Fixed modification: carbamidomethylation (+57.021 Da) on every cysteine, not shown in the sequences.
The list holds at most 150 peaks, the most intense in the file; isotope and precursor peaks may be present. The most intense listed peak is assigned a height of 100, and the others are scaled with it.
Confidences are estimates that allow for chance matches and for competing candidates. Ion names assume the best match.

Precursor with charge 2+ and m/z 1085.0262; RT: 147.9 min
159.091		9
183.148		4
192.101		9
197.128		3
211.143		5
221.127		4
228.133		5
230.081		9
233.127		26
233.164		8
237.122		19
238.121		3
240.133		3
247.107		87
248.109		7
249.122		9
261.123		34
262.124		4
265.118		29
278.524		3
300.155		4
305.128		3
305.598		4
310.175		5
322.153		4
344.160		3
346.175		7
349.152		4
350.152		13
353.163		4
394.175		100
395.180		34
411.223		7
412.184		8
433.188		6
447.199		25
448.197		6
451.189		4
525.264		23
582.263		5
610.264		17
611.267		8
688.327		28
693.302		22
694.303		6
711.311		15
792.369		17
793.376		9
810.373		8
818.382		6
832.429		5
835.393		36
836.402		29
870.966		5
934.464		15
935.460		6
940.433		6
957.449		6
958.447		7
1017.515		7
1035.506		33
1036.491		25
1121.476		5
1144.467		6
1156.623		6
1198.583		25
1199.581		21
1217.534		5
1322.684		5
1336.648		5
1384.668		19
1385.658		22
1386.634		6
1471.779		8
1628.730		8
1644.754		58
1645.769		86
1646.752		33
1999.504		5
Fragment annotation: 310.175 y2, 411.223 y3, 688.327 y5, 835.393 y6, 934.464 y7, 1035.506 y8, 1198.583 y9, 1384.668 y10, 265.118 b2, 412.184 b3, 525.264 b4, 1644.754 b12, 1017.515 y8-H2O, 247.107 b2-H2O, 394.175 b3-H2O, 237.122 a2, 183.148 LP-CO internal, 211.143 LP internal, 221.127 TF-CO internal, 233.127 PY-CO internal, 249.122 TF internal, 261.123 PY internal, 447.199 PYW internal, 610.264 PYWY internal, 711.311 PYWYT internal, 810.373 PYWYTV internal, 159.091 imm W, 248.109 b2-H2O M+1, 262.124 PY internal M+1, 395.180 b3-H2O M+1, 611.267 PYWY internal M+1, 836.402 y6 M+1, 935.460 y7 M+1, 1199.581 y9 M+1, 1645.769 b12 M+1
Sequence: YTFLPYWYTVFYNTYK
Match confidence: almost certain
Mods: none
Share of listed intensity explained: 71%
Bond coverage: 12 of 15
From protein: Glucosidase II subunit alpha (MEDL_10364, A0A8S3QER1)
Species: Mytilus edulis
Neutral mass: 2168.038 Da
Order not fixed by the main ion series: Y1-T2, P5-Y6, Y15-K16

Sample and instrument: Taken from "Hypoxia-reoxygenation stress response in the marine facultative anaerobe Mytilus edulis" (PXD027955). The sample was taken from Mytilus edulis. The sample: material: digestive gland mitochondria; extract: phosphoprotein enrichment; treatment: hypoxia-reoxygenation (10 min anoxia, 15 min reoxygenation). Digestion was done with trypsin. Spectra were acquired on Q Exactive.